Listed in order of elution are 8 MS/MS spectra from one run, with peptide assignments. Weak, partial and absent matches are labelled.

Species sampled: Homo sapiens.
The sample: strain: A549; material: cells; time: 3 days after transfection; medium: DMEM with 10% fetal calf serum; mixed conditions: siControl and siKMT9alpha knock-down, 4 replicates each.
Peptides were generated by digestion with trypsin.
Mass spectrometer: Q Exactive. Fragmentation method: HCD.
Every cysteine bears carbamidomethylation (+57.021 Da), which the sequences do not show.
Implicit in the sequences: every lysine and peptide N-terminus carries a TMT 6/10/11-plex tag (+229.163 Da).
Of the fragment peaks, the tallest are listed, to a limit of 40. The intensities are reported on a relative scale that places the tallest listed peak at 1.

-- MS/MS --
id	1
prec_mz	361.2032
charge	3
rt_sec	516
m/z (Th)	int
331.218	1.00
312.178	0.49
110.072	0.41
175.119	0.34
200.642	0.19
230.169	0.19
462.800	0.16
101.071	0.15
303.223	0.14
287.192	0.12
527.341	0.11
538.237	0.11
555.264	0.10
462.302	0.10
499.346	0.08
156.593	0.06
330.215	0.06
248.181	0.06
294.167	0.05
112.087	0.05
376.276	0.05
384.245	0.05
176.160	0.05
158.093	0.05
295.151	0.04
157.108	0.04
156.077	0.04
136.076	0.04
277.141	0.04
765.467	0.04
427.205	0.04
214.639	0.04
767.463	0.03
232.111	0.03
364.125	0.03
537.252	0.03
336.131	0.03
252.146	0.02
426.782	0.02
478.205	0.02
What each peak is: [(175.119, "y1"), (312.178, "y2"), (156.593, "y2++"), (427.205, "y3"), (555.264, "y4"), (331.218, "b1"), (527.341, "b3"), (157.108, "y1-H2O"), (158.093, "y1-NH3"), (294.167, "y2-H2O"), (295.151, "y2-NH3"), (537.252, "y4-H2O"), (538.237, "y4-NH3"), (303.223, "a1"), (499.346, "a3"), (101.071, "Q immonium"), (110.072, "H immonium"), (112.087, "R-NH3 immonium"), (230.169, "cleaved tag")]
Likeliest peptide: TPVQDHR
Confidence in the match: 99%
Mods: only the fixed ones; Intensity explained: 74%; Cleavages seen: 5 of 6; Taxon: Homo sapiens; Neutral mass: 1080.588 Da

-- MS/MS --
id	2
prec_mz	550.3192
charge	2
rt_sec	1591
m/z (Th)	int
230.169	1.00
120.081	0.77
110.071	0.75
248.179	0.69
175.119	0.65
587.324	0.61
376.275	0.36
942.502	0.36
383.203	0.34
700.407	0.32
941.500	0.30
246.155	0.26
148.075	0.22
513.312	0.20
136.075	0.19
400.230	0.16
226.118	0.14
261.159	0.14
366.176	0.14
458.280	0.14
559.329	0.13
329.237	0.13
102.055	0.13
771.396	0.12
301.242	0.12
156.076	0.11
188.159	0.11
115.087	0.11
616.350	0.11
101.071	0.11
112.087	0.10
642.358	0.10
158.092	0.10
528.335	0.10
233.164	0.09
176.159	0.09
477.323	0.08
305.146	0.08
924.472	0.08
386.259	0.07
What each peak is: [(175.119, "y1"), (400.230, "y3"), (513.312, "y4"), (642.358, "y5"), (771.396, "y6"), (329.237, "b1"), (458.280, "b2"), (587.324, "b3"), (700.407, "b4"), (158.092, "y1-NH3"), (383.203, "y3-NH3"), (301.242, "a1"), (559.329, "a3"), (101.071, "Q immonium"), (102.055, "E immonium"), (112.087, "R-NH3 immonium"), (230.169, "cleaved tag")]
Likeliest peptide: VEELPQR
Confidence in the match: 50%
Next best: VEEIPQR - 50%
The I/L forms fit the peaks equally well.
Neutral mass: 1098.624 Da

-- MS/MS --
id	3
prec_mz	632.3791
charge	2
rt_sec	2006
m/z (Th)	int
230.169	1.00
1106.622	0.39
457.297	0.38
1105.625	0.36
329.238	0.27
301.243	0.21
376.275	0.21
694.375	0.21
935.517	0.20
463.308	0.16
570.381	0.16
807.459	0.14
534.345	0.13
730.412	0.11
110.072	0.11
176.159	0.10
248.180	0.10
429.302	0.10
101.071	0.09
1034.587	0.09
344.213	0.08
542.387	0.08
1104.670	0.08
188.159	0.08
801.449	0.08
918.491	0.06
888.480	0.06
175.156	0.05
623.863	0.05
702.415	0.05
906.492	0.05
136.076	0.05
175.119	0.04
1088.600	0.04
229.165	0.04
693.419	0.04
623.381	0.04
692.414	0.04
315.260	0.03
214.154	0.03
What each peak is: [(376.275, "y1"), (463.308, "y2"), (534.345, "y3"), (694.375, "y4"), (807.459, "y5"), (935.517, "y6"), (329.238, "b1"), (457.297, "b2"), (570.381, "b3"), (730.412, "b4"), (801.449, "b5"), (888.480, "b6"), (918.491, "y6-NH3"), (301.243, "a1"), (429.302, "a2"), (542.387, "a3"), (702.415, "a4"), (623.863, "p-NH3++"), (101.071, "Q immonium"), (230.169, "cleaved tag")]
Likeliest peptide: VQLCASK
Confidence in the match: 99%
Mods: only the fixed ones; Intensity explained: 67%; Cleavages seen: 6 of 6; Taxon: Homo sapiens; Neutral mass: 1262.744 Da

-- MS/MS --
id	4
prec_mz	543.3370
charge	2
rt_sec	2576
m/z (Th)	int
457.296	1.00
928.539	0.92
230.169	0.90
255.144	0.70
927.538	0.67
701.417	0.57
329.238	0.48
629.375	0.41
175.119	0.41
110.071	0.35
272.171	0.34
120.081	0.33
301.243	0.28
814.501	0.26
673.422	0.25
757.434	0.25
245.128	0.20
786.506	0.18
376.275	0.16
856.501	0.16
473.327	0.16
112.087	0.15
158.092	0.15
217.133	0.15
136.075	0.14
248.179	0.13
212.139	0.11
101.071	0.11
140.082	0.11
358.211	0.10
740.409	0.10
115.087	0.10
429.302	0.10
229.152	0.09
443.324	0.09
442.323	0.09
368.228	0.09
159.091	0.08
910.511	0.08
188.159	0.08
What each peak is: [(175.119, "y1"), (272.171, "y2"), (629.375, "y5"), (757.434, "y6"), (329.238, "b1"), (457.296, "b2"), (701.417, "b4"), (814.501, "b5"), (158.092, "y1-NH3"), (255.144, "y2-NH3"), (368.228, "y3-NH3"), (740.409, "y6-NH3"), (301.243, "a1"), (429.302, "a2"), (673.422, "a4"), (786.506, "a5"), (217.133, "int(PF-CO)"), (245.128, "int(PF)"), (358.211, "int(PFL)"), (101.071, "Q immonium"), (112.087, "R-NH3 immonium"), (120.081, "F immonium"), (230.169, "cleaved tag")]
Likeliest peptide: VQPFLPR
Confidence in the match: 99%
Mods: only the fixed ones; Intensity explained: 68%; Cleavages seen: 5 of 6; Taxon: Homo sapiens; Neutral mass: 1084.659 Da

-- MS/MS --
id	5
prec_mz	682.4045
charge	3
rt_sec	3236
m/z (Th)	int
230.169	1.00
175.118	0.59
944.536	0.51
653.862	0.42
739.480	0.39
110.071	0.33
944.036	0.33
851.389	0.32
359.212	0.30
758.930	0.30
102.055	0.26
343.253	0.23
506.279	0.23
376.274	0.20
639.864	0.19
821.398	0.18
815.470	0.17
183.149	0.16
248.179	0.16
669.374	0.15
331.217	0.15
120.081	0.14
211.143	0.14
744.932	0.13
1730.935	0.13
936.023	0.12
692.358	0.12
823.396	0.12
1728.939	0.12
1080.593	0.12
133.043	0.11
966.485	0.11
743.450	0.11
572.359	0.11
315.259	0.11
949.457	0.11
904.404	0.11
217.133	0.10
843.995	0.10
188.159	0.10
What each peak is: [(175.118, "y1"), (739.480, "y6"), (843.995, "y11++"), (359.212, "b1"), (506.279, "b2"), (692.358, "b3"), (821.398, "b4"), (949.457, "b5"), (653.862, "b6++"), (758.930, "b8++"), (815.470, "b9++"), (331.217, "a1"), (102.055, "E immonium"), (120.081, "F immonium"), (230.169, "cleaved tag")]
Likeliest peptide: EFWEQKPLLIQR
Confidence in the match: 99%
Mods: only the fixed ones; Intensity explained: 51%; Cleavages seen: 9 of 11; Taxon: Homo sapiens; Neutral mass: 2044.192 Da

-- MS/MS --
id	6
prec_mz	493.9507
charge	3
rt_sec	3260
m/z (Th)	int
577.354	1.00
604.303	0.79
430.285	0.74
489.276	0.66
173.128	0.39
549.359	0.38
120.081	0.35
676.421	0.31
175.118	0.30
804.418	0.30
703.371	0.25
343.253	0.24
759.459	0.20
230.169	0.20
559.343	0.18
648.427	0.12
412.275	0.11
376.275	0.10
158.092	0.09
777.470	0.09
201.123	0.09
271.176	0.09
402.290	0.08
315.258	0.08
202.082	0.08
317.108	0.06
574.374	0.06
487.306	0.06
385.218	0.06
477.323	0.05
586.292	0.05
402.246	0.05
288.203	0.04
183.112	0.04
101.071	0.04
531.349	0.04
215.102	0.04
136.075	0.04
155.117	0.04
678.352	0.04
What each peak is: [(175.118, "y1"), (288.203, "y2"), (402.246, "y3"), (489.276, "y4"), (604.303, "y5"), (703.371, "y6"), (804.418, "y7"), (343.253, "b1"), (430.285, "b2"), (577.354, "b3"), (676.421, "b4"), (777.470, "b5"), (158.092, "y1-NH3"), (271.176, "y2-NH3"), (385.218, "y3-NH3"), (586.292, "y5-H2O"), (412.275, "b2-H2O"), (559.343, "b3-H2O"), (759.459, "b5-H2O"), (315.258, "a1"), (402.290, "a2"), (549.359, "a3"), (648.427, "a4"), (173.128, "int(VT-CO)"), (183.112, "int(VT-H2O)"), (201.123, "int(VT)"), (202.082, "int(SN)"), (215.102, "int(VD)"), (317.108, "int(DSN)"), (120.081, "F immonium"), (230.169, "cleaved tag")]
Likeliest peptide: LSFVTVDSNLR
Confidence in the match: 99%
Mods: only the fixed ones; Intensity explained: 94%; Cleavages seen: 10 of 10; Taxon: Bos taurus; Neutral mass: 1478.830 Da

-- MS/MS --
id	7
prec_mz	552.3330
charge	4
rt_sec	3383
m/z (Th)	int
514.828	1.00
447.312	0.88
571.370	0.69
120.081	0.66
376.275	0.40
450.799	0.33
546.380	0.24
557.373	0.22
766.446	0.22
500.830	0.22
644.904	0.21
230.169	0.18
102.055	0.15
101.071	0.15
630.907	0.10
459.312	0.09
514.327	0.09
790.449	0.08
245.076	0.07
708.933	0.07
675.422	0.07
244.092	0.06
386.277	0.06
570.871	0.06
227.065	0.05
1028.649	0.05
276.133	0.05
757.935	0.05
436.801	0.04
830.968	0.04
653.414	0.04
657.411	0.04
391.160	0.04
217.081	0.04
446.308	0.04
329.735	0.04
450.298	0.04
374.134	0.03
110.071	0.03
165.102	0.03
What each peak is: [(376.275, "y1"), (447.312, "y2"), (546.380, "y3"), (675.422, "y4"), (790.449, "y5"), (329.735, "b2++"), (386.277, "b3++"), (450.799, "b4++"), (1028.649, "b5"), (514.828, "b5++"), (571.370, "b6++"), (644.904, "b7++"), (708.933, "b8++"), (766.446, "b9++"), (830.968, "b10++"), (657.411, "y4-H2O"), (757.935, "b9-NH3++"), (217.081, "int(DE-CO)"), (227.065, "int(DE-H2O)"), (244.092, "int(QD)"), (245.076, "int(DE)"), (276.133, "int(FQ)"), (391.160, "int(FQD)"), (101.071, "Q immonium"), (102.055, "E immonium"), (120.081, "F immonium"), (230.169, "cleaved tag")]
Likeliest peptide: AKLEQLFQDEVAK
Confidence in the match: 99%
Mods: only the fixed ones; Intensity explained: 85%; Cleavages seen: 11 of 12; Taxon: Homo sapiens; Neutral mass: 2205.303 Da

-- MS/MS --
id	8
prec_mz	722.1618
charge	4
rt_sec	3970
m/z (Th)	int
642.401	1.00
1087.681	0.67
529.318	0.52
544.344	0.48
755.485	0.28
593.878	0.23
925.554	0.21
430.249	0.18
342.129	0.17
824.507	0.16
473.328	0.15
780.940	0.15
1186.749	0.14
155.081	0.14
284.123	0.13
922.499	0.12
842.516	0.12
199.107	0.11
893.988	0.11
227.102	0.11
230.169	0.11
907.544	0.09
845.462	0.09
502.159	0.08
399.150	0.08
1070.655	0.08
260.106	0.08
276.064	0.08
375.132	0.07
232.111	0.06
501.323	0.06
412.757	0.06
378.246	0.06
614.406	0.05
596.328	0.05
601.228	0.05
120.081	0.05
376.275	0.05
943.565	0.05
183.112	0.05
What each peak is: [(376.275, "y1"), (473.328, "y2"), (1087.681, "y7"), (544.344, "y7++"), (1186.749, "y8"), (593.878, "y8++"), (780.940, "y11++"), (845.462, "y12++"), (893.988, "y13++"), (596.328, "y13+++"), (922.499, "y14++"), (430.249, "b2"), (529.318, "b3"), (642.401, "b4"), (755.485, "b5"), (842.516, "b6"), (943.565, "b7"), (1070.655, "y7-NH3"), (824.507, "b6-H2O"), (925.554, "b7-H2O"), (501.323, "a3"), (614.406, "a4"), (155.081, "int(GP)"), (199.107, "int(PE-CO)"), (227.102, "int(PE)"), (232.111, "int(CV-CO)"), (260.106, "int(CV)"), (276.064, "int(DC)"), (284.123, "int(GPE)"), (342.129, "int(PED)"), (375.132, "int(DCV)"), (399.150, "int(GPED)"), (502.159, "int(PEDC)"), (601.228, "int(PEDCV)"), (120.081, "F immonium"), (230.169, "cleaved tag")]
Likeliest peptide: AEVLISTVGPEDCVVPFLTRPK
Confidence in the match: 99%
Mods: only the fixed ones; Intensity explained: 96%; Cleavages seen: 14 of 21; Taxon: Homo sapiens; Neutral mass: 2884.618 Da